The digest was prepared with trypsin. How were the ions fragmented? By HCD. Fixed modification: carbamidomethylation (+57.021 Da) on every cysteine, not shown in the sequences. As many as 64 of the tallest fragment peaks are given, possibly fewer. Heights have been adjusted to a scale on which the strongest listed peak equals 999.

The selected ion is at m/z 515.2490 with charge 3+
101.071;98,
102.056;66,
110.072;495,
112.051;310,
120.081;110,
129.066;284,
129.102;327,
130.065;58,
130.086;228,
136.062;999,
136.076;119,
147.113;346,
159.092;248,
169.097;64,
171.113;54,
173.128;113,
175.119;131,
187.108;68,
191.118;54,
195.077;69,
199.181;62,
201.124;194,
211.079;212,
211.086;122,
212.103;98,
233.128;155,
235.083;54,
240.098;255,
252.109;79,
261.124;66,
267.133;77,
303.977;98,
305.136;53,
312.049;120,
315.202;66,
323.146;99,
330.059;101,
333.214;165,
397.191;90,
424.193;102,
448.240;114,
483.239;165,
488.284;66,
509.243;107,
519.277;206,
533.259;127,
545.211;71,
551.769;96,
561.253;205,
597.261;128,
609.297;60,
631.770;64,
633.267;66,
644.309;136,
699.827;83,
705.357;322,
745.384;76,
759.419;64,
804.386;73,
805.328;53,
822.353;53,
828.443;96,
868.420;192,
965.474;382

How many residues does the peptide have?
Residues: 13.

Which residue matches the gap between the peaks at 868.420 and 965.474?
The gap is 97.054, which matches proline (P), residue mass 97.053.

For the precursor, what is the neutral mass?
Subtract 1.00728 from the m/z and multiply the result by 3: 1542.725 Da.

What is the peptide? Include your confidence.
* QQANHPYWADSVK: 99%

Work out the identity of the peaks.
[(101.071, "a1"), (110.072, "imm(H)"), (129.102, "y1-H2O"), (130.086, "y1-NH3"), (136.076, "imm(Y)"), (147.113, "y1"), (159.092, "imm(W)"), (169.097, "internal SV-H2O"), (187.108, "internal SV"), (233.128, "internal PY-CO"), (240.098, "b2-NH3"), (252.109, "internal NH"), (261.124, "internal PY"), (315.202, "y3-H2O"), (323.146, "internal ANH"), (333.214, "y3"), (424.193, "b4-H2O"), (448.240, "y4"), (483.239, "y8++"), (509.243, "p-H2O+++"), (519.277, "y5"), (551.769, "y9++"), (561.253, "b5-H2O"), (597.261, "b10-H2O++"), (633.267, "internal PYWAD"), (644.309, "y11++"), (699.827, "y12-NH3++"), (705.357, "y6"), (822.353, "b7-NH3"), (868.420, "y7"), (965.474, "y8")]

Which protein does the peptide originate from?
DNA topoisomerase 3-beta-1 (Top3b, Q9Z321), residues 356 to 368.